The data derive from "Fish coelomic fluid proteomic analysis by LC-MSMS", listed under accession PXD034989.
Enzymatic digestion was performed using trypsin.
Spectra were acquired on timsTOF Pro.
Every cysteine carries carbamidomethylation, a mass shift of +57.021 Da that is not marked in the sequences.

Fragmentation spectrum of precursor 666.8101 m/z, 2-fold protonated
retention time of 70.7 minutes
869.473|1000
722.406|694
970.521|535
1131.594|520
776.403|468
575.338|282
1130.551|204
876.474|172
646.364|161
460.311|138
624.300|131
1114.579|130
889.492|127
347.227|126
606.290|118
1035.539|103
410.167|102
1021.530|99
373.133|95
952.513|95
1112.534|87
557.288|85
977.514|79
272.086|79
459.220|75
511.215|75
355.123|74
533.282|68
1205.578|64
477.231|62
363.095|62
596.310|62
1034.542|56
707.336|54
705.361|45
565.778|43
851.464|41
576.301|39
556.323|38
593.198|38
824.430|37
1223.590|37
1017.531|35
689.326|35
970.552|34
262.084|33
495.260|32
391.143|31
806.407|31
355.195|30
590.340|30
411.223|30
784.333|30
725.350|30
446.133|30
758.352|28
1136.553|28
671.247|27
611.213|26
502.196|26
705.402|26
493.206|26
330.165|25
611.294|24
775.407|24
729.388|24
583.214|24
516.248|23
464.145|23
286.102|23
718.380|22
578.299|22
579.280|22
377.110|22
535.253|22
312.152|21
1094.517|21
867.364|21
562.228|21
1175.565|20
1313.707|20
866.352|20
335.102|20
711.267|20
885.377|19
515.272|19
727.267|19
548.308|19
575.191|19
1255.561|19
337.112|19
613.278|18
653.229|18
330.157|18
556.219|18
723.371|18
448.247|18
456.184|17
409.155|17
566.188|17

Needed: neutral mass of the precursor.
1331.606 Da, from (m/z − 1.00728) × 2.

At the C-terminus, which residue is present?
Lysine [K].

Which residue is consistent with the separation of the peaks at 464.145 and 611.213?
Spacing 147.068 -> phenylalanine (F), residue mass 147.068.

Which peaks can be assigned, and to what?
347.227 = y3 | 460.311 = y4 | 575.338 = y5 | 722.406 = y6 | 869.473 = y7 | 970.521 = y8 | 1130.551 = y9 | 565.778 = y9++ | 363.095 = b3 | 464.145 = b4 | 611.213 = b5 | 851.464 = y7-H2O | 952.513 = y8-H2O | 1112.534 = y9-H2O | 446.133 = b4-H2O | 593.198 = b5-H2O | 335.102 = a3 | 583.214 = a5 | 262.084 = int(CT) | 312.152 = int(DLT-H2O) | 330.165 = int(DLT) | 377.110 = int(DCT) | 391.143 = int(CTF-H2O) | 409.155 = int(CTF) | 410.167 = int(FFD) | 477.231 = int(FDLT) | 511.215 = int(TFFD) | 556.219 = int(CTFF)

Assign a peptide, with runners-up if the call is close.
SDCTFFDLTVK
Conf.: almost certain

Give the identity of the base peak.
The annotation at m/z 869.473 is y7, which stands for the last 7 residues (FFDLTVK), charge 1+.